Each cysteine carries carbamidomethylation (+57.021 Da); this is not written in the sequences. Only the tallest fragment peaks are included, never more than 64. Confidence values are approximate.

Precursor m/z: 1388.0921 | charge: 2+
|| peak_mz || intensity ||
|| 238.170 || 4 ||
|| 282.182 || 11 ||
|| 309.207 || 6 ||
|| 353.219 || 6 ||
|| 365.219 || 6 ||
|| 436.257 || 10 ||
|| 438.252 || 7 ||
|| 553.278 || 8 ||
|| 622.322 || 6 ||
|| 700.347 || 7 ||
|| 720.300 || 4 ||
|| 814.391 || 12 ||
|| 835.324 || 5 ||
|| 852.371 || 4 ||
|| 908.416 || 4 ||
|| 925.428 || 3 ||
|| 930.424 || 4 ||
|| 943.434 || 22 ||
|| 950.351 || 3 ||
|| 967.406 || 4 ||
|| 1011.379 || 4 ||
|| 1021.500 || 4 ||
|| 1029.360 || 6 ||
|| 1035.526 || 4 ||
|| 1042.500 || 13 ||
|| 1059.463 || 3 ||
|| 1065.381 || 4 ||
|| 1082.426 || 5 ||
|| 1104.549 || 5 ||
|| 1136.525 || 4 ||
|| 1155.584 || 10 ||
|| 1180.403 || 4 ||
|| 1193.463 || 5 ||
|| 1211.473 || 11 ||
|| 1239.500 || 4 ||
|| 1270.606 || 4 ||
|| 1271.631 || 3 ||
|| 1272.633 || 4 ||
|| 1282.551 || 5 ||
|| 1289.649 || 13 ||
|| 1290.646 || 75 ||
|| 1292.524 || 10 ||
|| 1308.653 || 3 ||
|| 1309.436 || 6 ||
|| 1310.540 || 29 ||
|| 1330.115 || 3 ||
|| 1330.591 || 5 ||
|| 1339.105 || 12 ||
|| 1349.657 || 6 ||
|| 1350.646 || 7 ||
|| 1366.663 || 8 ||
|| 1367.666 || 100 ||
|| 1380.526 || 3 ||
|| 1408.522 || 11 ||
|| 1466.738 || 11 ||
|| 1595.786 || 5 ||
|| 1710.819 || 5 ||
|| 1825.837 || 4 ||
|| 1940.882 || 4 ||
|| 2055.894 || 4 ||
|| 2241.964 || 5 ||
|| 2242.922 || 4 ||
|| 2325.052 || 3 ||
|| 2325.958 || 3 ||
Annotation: 238.170 is y2 +SK[+4.0251], 309.207 is y3 +A, 438.252 is y4 +E, 553.278 is y5 +D, 700.347 is y6 +F, 814.391 is y7 +N, 943.434 is y8 +E, 1042.500 is y9 +V, 1155.584 is y10 +L, 1270.606 is y11 +D, 1367.666 is y12 +P, 1466.738 is y13 +V, 1595.786 is y14 +E, 1710.819 is y15 +D, 1825.837 is y16 +D, 1940.882 is y17 +D, 2055.894 is y18 +D, 2241.964 is y20 +GE, 282.182 is b3 +APL, 353.219 is b4 +A, 720.300 is b7 +T[+79.9663]GE, 835.324 is b8 +D, 950.351 is b9 +D, 1065.381 is b10 +D, 1180.403 is b11 +D, 1309.436 is b12 +E, 1408.522 is b13 +V, 925.428 is y8-H2O, 1349.657 is y12-H2O, 1350.646 is y12-NH3, 436.257 is b5-H3PO4, 622.322 is b7-H3PO4, 852.371 is b9-H3PO4, 967.406 is b10-H3PO4, 1082.426 is b11-H3PO4, 1211.473 is b12-H3PO4, 1310.540 is b13-H3PO4, 1380.526 is a13, 1339.105 is p-H3PO4(2+)
Likeliest peptide: APLAT[+79.9663]GEDDDDEVPDLVENFDEASK[+4.0251], very strong, 99%
Modifications: phosphorylation on T5 and a SILAC label on K25; Chemical formula: C113H168[2H]4N27O52P; Theoretical neutral mass: 2774.1633 Da; Precursor error: +2.3 ppm; Matched intensity: 67%; Bonds covered: 20 of 24; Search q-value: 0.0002; Measured neutral mass: 2774.170 Da; Order not fixed by the main ion series: A1-L3, G6-E7, S24-K25

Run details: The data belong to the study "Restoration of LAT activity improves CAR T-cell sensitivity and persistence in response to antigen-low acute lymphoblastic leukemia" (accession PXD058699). The sample analysed here came from Homo sapiens. Sample conditions: strain: Jurkat (CD22BBz CAR clone) co-incubated with NALM6; material: cells; time: 15 min co-incubation; extract: phosphopeptides (TiO2 and Fe-NTA enrichment); fraction: high pH fraction 11. Digestion was done with trypsin. Tandem mass spectra were obtained on Q Exactive HF-X by means of HCD fragmentation.